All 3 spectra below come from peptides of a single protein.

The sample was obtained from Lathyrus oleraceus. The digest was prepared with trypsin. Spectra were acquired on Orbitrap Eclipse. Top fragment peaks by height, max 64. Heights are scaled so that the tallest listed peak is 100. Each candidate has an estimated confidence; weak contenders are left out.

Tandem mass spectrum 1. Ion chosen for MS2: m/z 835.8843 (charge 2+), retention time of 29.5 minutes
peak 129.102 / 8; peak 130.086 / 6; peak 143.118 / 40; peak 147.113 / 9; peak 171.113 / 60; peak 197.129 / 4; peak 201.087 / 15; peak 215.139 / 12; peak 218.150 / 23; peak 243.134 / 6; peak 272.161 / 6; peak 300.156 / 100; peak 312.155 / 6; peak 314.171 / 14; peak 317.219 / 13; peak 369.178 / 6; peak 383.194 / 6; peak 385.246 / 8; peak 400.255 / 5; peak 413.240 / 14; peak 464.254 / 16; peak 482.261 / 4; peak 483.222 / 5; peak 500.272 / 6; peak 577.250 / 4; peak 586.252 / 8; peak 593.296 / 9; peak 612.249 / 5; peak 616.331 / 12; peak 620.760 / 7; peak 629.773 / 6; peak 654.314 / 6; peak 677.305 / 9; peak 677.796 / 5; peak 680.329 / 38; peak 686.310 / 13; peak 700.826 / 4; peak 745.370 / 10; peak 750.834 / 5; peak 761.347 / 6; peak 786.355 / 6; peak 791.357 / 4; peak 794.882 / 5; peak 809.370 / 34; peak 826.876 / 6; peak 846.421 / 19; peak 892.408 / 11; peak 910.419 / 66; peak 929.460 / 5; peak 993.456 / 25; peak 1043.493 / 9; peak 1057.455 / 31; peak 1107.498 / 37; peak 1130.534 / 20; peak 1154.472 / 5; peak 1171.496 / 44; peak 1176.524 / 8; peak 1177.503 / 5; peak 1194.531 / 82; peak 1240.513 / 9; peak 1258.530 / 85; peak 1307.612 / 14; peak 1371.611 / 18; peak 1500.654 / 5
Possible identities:
1. VAELSNM[+15.9949]TESEM[+15.9949]VAK	0.99
What each peak is:
peak 129.102 / 8 [y1-H2O+]; peak 130.086 / 6 [y1-NH3+]; peak 143.118 / 40 [a2+]; peak 147.113 / 9 [y1+]; peak 171.113 / 60 [b2+]; peak 197.129 / 4 [unknown]; peak 201.087 / 15 [int(AE)]; peak 215.139 / 12 [int(EL-CO)]; peak 218.150 / 23 [y2+]; peak 243.134 / 6 [int(EL)]; peak 272.161 / 6 [a3+]; peak 300.156 / 100 [b3+]; peak 312.155 / 6 [unknown]; peak 314.171 / 14 [int(AEL)]; peak 317.219 / 13 [y3+]; peak 369.178 / 6 [unknown]; peak 383.194 / 6 [unknown]; peak 385.246 / 8 [a4+]; peak 400.255 / 5 [y4-CH4SO+]; peak 413.240 / 14 [b4+]; peak 464.254 / 16 [y4+]; peak 482.261 / 4 [b5-H2O+]; peak 483.222 / 5 [unknown]; peak 500.272 / 6 [b5+]; peak 577.250 / 4 [y10-H2O++]; peak 586.252 / 8 [y10++]; peak 593.296 / 9 [y5+]; peak 612.249 / 5 [unknown]; peak 616.331 / 12 [y6-CH4SO+]; peak 620.760 / 7 [y11-H2O++]; peak 629.773 / 6 [y11++]; peak 654.314 / 6 [y12-CH4SO++]; peak 677.305 / 9 [y12-H2O++]; peak 677.796 / 5 [y12-NH3++]; peak 680.329 / 38 [y6+]; peak 686.310 / 13 [y12++]; peak 700.826 / 4 [unknown]; peak 745.370 / 10 [y7-CH4SO+]; peak 750.834 / 5 [y13++]; peak 761.347 / 6 [b7+]; peak 786.355 / 6 [y14++]; peak 791.357 / 4 [y7-H2O+]; peak 794.882 / 5 [unknown]; peak 809.370 / 34 [y7+]; peak 826.876 / 6 [p-H2O++]; peak 846.421 / 19 [y8-CH4SO+]; peak 892.408 / 11 [y8-H2O+]; peak 910.419 / 66 [y8+]; peak 929.460 / 5 [unknown]; peak 993.456 / 25 [y9-CH4SO+]; peak 1043.493 / 9 [unknown]; peak 1057.455 / 31 [y9+]; peak 1107.498 / 37 [y10-CH4SO+]; peak 1130.534 / 20 [unknown]; peak 1154.472 / 5 [y10-NH3+]; peak 1171.496 / 44 [y10+]; peak 1176.524 / 8 [unknown]; peak 1177.503 / 5 [unknown]; peak 1194.531 / 82 [y11-CH4SO+]; peak 1240.513 / 9 [y11-H2O+]; peak 1258.530 / 85 [y11+]; peak 1307.612 / 14 [y12-CH4SO+]; peak 1371.611 / 18 [y12+]; peak 1500.654 / 5 [y13+]

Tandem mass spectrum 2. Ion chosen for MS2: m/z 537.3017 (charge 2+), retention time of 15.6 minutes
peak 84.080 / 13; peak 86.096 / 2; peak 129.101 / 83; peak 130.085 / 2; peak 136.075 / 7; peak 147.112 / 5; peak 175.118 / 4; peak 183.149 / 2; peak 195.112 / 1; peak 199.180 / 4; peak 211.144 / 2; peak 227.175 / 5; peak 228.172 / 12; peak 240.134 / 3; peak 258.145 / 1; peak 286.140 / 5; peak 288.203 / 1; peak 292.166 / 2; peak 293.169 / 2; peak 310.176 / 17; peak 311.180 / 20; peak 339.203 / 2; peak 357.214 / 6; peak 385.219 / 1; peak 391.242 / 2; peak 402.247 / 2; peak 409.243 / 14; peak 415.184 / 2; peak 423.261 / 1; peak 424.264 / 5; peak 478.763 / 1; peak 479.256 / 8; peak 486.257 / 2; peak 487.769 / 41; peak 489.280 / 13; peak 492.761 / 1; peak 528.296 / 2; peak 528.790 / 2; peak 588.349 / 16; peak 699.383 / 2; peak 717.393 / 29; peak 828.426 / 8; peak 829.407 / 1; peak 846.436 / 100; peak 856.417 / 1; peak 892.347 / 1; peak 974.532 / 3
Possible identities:
1. VKEEVSNLR	0.99
What each peak is:
peak 84.080 / 13 [K-NH3 immonium]; peak 86.096 / 2 [L/I immonium]; peak 129.101 / 83 [unknown]; peak 130.085 / 2 [unknown]; peak 136.075 / 7 [unknown]; peak 147.112 / 5 [unknown]; peak 175.118 / 4 [y1+]; peak 183.149 / 2 [unknown]; peak 195.112 / 1 [unknown]; peak 199.180 / 4 [unknown]; peak 211.144 / 2 [b2-NH3+]; peak 227.175 / 5 [unknown]; peak 228.172 / 12 [b2+]; peak 240.134 / 3 [int(KE-H2O)]; peak 258.145 / 1 [int(KE)]; peak 286.140 / 5 [unknown]; peak 288.203 / 1 [y2+]; peak 292.166 / 2 [unknown]; peak 293.169 / 2 [b5++]; peak 310.176 / 17 [unknown]; peak 311.180 / 20 [unknown]; peak 339.203 / 2 [b3-H2O+]; peak 357.214 / 6 [b3+]; peak 385.219 / 1 [y3-NH3+]; peak 391.242 / 2 [unknown]; peak 402.247 / 2 [y3+]; peak 409.243 / 14 [unknown]; peak 415.184 / 2 [unknown]; peak 423.261 / 1 [unknown]; peak 424.264 / 5 [unknown]; peak 478.763 / 1 [y8-H2O++]; peak 479.256 / 8 [y8-NH3++]; peak 486.257 / 2 [b4+]; peak 487.769 / 41 [y8++]; peak 489.280 / 13 [y4+]; peak 492.761 / 1 [unknown]; peak 528.296 / 2 [p-H2O++]; peak 528.790 / 2 [p-NH3++]; peak 588.349 / 16 [y5+]; peak 699.383 / 2 [y6-H2O+]; peak 717.393 / 29 [y6+]; peak 828.426 / 8 [y7-H2O+]; peak 829.407 / 1 [y7-NH3+]; peak 846.436 / 100 [y7+]; peak 856.417 / 1 [unknown]; peak 892.347 / 1 [unknown]; peak 974.532 / 3 [y8+]

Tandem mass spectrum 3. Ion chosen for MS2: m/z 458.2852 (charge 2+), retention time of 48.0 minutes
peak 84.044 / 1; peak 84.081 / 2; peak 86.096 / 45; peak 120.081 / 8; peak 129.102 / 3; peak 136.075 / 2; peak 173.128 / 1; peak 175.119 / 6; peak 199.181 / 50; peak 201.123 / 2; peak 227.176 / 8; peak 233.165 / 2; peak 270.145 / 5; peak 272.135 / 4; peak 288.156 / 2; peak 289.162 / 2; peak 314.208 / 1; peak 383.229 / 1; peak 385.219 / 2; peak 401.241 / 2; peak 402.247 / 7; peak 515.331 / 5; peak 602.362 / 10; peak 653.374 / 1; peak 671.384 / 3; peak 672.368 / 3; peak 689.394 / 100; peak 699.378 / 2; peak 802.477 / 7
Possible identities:
1. LISSIINR	0.99
What each peak is:
peak 84.044 / 1 [unknown]; peak 84.081 / 2 [unknown]; peak 86.096 / 45 [L/I immonium]; peak 120.081 / 8 [unknown]; peak 129.102 / 3 [unknown]; peak 136.075 / 2 [unknown]; peak 173.128 / 1 [int(IS-CO)]; peak 175.119 / 6 [y1+]; peak 199.181 / 50 [a2+]; peak 201.123 / 2 [int(IS)]; peak 227.176 / 8 [b2+]; peak 233.165 / 2 [unknown]; peak 270.145 / 5 [int(ISS-H2O)]; peak 272.135 / 4 [y2-NH3+]; peak 288.156 / 2 [int(ISS)]; peak 289.162 / 2 [y2+]; peak 314.208 / 1 [b3+]; peak 383.229 / 1 [b4-H2O+]; peak 385.219 / 2 [y3-NH3+]; peak 401.241 / 2 [b4+]; peak 402.247 / 7 [y3+]; peak 515.331 / 5 [y4+]; peak 602.362 / 10 [y5+]; peak 653.374 / 1 [unknown]; peak 671.384 / 3 [y6-H2O+]; peak 672.368 / 3 [y6-NH3+]; peak 689.394 / 100 [y6+]; peak 699.378 / 2 [unknown]; peak 802.477 / 7 [y7+]

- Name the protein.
  Protein chup1 (KIW84_022918, A0A9D4YBM3, Pisum sativum).

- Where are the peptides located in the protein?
  LISSIINR (74-81), VAELSNMTESEMVAK (300-314), VKEEVSNLR (315-323).

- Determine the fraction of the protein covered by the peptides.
  32 of the 988 residues, or 3%.